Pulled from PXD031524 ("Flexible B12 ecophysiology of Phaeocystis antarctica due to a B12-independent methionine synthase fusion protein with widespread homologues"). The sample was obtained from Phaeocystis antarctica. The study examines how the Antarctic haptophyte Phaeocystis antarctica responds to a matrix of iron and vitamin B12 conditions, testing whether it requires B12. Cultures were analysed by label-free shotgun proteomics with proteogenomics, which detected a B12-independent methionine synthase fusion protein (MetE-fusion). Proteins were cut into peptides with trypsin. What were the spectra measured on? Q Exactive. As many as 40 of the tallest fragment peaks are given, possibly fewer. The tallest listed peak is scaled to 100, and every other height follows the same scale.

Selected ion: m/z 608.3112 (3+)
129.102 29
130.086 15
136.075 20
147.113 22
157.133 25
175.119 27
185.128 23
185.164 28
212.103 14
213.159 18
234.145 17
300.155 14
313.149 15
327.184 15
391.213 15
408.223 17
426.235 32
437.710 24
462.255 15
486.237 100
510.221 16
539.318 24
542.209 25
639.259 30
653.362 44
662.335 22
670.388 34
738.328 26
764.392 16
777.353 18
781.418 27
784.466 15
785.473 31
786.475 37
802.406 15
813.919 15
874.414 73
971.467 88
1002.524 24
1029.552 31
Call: LPNTLNQAPPDAEEVSK, 99%
Mods: none
Elemental formula: C78H127N21O29
Mass error: +0.5 ppm
Intensity explained: 61%
Organism: Phaeocystis antarctica
Measured neutral mass: 1821.912 Da
Residues whose order the peaks leave open: L1-T4, P10-D11, A12-E13, E14-V15
Assigned peaks: 147.113: y1+, 234.145: y2+, 462.255: y4+, 662.335: y6+, 874.414: y8+, 437.710: y8++, 971.467: y9+, 486.237: y9++, 426.235: b4+, 539.318: b5+, 653.362: b6+, 781.418: b7+, 129.102: y1-H2O+, 130.086: y1-NH3+, 408.223: b4-H2O+, 764.392: b7-NH3+, 212.103: int. PN, 313.149: int. PNT, 510.221: int. PPDAE, 542.209: int. PDAEE, 639.259: int. PPDAEE